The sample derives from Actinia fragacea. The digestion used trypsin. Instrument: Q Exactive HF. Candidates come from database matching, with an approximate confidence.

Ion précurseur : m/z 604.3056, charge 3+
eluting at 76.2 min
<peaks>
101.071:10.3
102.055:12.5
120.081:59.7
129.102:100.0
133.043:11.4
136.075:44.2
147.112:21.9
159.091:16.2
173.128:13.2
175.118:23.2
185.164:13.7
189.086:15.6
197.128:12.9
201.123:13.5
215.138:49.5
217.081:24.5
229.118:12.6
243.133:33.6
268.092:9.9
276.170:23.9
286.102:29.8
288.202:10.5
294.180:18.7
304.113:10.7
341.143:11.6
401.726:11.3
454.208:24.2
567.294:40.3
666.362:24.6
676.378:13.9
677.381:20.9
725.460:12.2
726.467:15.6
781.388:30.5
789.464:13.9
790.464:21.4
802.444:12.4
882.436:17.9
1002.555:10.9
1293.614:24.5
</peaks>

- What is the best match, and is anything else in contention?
  IEFKPDAGATDVLC(cam)FK
Estimated probability: 0.99

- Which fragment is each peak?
  m/z 102.055: immonium E
m/z 120.081: immonium F
m/z 129.102: y1-H2O
m/z 133.043: immonium C(cam)
m/z 147.112: y1
m/z 215.138: a2
m/z 243.133: b2
m/z 276.170: y2-H2O
m/z 294.180: y2
m/z 341.143: int(PDAG)
m/z 454.208: y3
m/z 567.294: y4
m/z 666.362: y5
m/z 781.388: y6
m/z 882.436: y7
m/z 1293.614: y12

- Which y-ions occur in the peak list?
  y1, y2, y3, y4, y5, y6, y7 and y12.

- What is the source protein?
  Xylose isomerase (LOC116290900, A0A6P8HMK7, Actinia tenebrosa), residues 30 to 45.

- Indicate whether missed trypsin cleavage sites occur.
  None.

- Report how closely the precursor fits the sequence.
  Calculated m/z: 604.3063; error: -1.2 ppm.